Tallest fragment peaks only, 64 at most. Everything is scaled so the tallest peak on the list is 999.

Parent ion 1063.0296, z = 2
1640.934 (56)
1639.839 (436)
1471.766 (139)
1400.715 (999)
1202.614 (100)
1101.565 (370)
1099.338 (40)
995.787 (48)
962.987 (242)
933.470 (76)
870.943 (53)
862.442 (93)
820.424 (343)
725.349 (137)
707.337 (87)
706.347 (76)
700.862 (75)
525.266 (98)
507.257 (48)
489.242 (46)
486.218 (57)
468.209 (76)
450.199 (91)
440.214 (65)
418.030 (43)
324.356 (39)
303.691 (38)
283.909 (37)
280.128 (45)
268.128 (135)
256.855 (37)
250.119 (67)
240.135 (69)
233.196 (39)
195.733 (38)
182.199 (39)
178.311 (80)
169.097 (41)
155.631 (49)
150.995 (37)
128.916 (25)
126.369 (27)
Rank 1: EAPSTPAAPTTPAAGVSAQSWK
Reliability: 90%
Modifications: none
Error: -1.9 ppm
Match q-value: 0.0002
Protein match: HECT-type E3 ubiquitin transferase (FGENESH: predicted gene_6.181, A0A0K3CEP6)
Residues: 261-282
Organism: Rhodotorula toruloides
Precursor neutral mass: 2124.045 Da
Explained peaks:
706.347 → y6
862.442 → y8
933.470 → y9
1101.565 → y11
1202.614 → y12
1400.715 → y14
700.862 → y14^2+
1471.766 → y15
1639.839 → y17
820.424 → y17^2+
870.943 → y18^2+
962.987 → y20^2+
486.218 → b5
725.349 → b8
280.128 → b3-H2O
468.209 → b5-H2O
707.337 → b8-H2O
169.097 → AP internal
240.135 → PAA internal
525.266 → PSTPAA internal

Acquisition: Organisms in this study: Yarrowia lipolytica and Rhodotorula toruloides. Sample details: strain: IFO0880; material: cells; method: label-free data-dependent acquisition, Orbitrap Fusion Lumos. Proteins were subjected to digestion with trypsin. Which fragmentation method? HCD.